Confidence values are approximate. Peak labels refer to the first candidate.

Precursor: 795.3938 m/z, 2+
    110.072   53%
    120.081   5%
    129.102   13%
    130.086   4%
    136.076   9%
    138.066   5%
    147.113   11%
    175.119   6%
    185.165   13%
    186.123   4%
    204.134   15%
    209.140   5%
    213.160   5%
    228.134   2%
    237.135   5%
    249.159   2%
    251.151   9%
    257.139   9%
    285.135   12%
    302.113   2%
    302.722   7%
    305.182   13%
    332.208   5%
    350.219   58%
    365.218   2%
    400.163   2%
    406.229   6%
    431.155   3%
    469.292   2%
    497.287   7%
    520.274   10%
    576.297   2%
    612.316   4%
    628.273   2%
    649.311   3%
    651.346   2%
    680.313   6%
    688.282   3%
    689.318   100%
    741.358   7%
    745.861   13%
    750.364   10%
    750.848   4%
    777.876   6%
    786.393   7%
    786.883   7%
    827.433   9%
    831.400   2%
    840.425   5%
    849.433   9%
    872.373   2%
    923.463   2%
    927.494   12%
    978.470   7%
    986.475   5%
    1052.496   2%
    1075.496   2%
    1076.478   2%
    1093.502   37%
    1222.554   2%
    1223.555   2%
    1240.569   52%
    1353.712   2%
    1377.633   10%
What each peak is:
mz,ion
147.113,y1
204.134,y2
305.182,y3
406.229,y4
520.274,y5
649.311,y6
750.364,y7
849.433,y8
978.470,y9
1093.502,y10
1240.569,y11
1377.633,y12
689.318,y12++
745.861,y13++
213.160,b2
350.219,b3
497.287,b4
612.316,b5
741.358,b6
840.425,b7
129.102,y1-H2O
130.086,y1-NH3
186.123,y2-H2O
1075.496,y10-H2O
1076.478,y10-NH3
1222.554,y11-H2O
680.313,y12-H2O++
332.208,b3-H2O
923.463,b8-H2O
1052.496,b9-H2O
185.165,a2
469.292,a4
786.393,p-H2O++
786.883,p-NH3++
251.151,internal LH
257.139,internal HF-CO
285.135,internal HF
400.163,internal HFD
110.072,imm. H
120.081,imm. F
1223.555,y11-H2O M+1
Plausible peptides:
- VLHFDQ[Deamidated]VTENTTGK (confidence 0.99)
Explained intensity: 85% | Cleavages seen: 13 of 13 | From protein: Serpin B3 (SERPINB3, P29508)

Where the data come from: Sample: Homo sapiens. The sample: material: saliva; clinical group: healthy; fraction: 4. The proteins underwent trypsin digestion. Ions fragmented via HCD.